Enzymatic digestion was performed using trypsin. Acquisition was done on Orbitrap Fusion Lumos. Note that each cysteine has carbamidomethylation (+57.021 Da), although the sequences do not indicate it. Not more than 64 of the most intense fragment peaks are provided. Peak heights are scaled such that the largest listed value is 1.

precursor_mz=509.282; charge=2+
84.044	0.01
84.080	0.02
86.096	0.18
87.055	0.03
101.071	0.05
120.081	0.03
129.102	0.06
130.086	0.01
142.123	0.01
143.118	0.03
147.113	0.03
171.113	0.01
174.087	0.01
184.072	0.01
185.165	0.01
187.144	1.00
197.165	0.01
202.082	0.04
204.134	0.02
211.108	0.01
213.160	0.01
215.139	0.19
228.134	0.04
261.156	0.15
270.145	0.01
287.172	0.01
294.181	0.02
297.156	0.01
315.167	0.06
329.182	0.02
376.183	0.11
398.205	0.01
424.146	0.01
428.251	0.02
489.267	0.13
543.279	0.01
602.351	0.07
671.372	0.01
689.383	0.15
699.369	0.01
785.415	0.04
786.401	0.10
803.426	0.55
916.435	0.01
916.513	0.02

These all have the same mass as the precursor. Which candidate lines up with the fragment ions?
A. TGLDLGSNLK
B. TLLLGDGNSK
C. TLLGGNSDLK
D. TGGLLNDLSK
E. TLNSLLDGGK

E
The b and y ion matches total 2 for A, 4 for B, 4 for C, 4 for D and 11 for E.

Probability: 99%
Ion assignments: 84.08: imm(K-NH3), 86.10: imm(L/I), 87.06: imm(N), 129.10: y1-H2O, 130.09: y1-NH3, 147.11: y1, 174.09: NS-CO internal, 184.07: NS-H2O internal, 187.14: a2, 202.08: NS internal, 204.13: y2, 215.14: b2, 228.13: LN internal, 261.16: y3, 297.16: LNS-H2O internal, 315.17: LNS internal, 329.18: b3, 376.18: y4, 398.21: b4-H2O, 428.25: LNSL internal, 489.27: y5, 602.35: y6, 671.37: y7-H2O, 689.38: y7, 785.42: y8-H2O, 786.40: y8-NH3, 803.43: y8, 916.51: y9